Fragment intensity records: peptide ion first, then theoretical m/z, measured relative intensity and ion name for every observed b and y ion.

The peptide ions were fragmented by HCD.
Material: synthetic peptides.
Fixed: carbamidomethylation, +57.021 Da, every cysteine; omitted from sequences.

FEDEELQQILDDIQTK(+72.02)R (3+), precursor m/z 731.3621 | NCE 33
175.119 23 y1
277.118 13 b2
302.674 2 y4(2+)
359.216 2 y5(2+)
375.235 11 y2
392.145 11 b3
476.283 33 y3
521.188 9 b4
587.327 9 y9(2+)
604.341 63 y4
650.230 30 b5
717.425 39 y5
763.314 21 b6
832.452 39 y6
891.373 16 b7
947.479 100 y7
1019.432 22 b8
1060.563 87 y8
1132.516 7 b9
1173.647 22 y9
1301.706 6 y10
1429.765 3 y11

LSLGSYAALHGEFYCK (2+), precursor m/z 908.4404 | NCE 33
147.113 35 y1
201.123 75 b2
307.143 100 y2
314.207 18 b3
371.229 17 b4
470.207 33 y3
600.306 33 b12(2+)
617.275 52 y4
746.318 15 y5
763.398 12 b8
803.339 92 y6
940.398 95 y7
1053.482 56 y8
1124.519 49 y9
1195.556 42 y10
1199.605 18 b12
1358.620 11 y11
1502.673 26 y13

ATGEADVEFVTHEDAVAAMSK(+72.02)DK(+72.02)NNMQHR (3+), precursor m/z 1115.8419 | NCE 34
173.092 26 b2
175.119 78 y1
286.142 10 y4(2+)
312.178 32 y2
359.156 32 b4
430.193 13 b5
440.236 33 y3
545.220 12 b6
571.277 15 y4
644.289 8 b7
685.320 22 y5
701.331 17 y10(2+)
751.326 13 b14(2+)
766.851 10 y11(2+)
799.363 43 y6
802.369 10 y12(2+)
999.479 62 y7
1114.506 60 y8
1116.510 94 b21(2+)
1164.029 13 y19(2+)
1213.563 14 y20(2+)
1314.622 31 y9
1401.153 9 y23(2+)
1401.654 100 y10
1532.694 35 y11
1572.681 10 b15
1603.732 31 y12
1674.769 47 y13
1773.837 12 y14

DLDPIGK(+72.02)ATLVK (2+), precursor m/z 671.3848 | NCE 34
147.113 20 y1
229.118 44 b2
246.181 12 y2
344.145 18 b3
359.265 6 y3
441.198 7 b4
451.289 2 y8(2+)
460.313 11 y4
499.816 55 y9(2+)
531.350 18 y5
557.329 1 y10(2+)
611.304 1 b6
731.466 9 y6
788.488 100 y7
811.420 2 b7
882.457 1 b8
901.572 28 y8
998.624 68 y9
1113.651 18 y10